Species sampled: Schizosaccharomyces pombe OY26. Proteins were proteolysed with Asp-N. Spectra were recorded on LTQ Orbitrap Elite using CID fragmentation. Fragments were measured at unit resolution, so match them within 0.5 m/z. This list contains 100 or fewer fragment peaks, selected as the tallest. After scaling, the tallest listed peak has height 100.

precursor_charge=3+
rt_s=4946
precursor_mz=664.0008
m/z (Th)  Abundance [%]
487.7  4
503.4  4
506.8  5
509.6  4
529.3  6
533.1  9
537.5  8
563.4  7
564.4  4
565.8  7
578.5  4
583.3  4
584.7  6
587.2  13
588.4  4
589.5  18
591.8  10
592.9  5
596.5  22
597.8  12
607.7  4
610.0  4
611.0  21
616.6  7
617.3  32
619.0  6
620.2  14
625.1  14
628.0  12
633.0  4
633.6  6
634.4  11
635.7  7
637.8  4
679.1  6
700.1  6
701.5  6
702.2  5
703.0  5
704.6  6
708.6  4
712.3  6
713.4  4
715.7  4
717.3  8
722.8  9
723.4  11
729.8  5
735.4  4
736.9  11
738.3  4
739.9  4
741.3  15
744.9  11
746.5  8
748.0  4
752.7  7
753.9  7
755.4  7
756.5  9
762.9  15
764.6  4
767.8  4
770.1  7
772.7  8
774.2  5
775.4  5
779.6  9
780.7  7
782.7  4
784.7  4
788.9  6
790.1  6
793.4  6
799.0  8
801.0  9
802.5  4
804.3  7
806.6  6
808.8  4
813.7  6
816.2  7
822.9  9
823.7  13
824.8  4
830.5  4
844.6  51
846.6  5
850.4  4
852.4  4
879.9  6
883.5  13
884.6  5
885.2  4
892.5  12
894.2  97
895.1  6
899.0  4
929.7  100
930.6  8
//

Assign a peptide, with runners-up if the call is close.
DLHQKPAALVFGSC(cam)YVAN - confident

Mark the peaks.
b16+++ = 596.5, b11++ = 611.0, b14++ = 762.9, b15++ = 844.6, b16++ = 894.2, b17++ = 929.7

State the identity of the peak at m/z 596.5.
mz=596.5; ion=b16+++; description=the first 16 residues (DLHQKPAALVFGSCYV), charge 3+

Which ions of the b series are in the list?
b11, b14, b15, b16 and b17.

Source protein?
5-aminolevulinate synthase, mitochondrial (hem1, O14092), residues 230 to 247.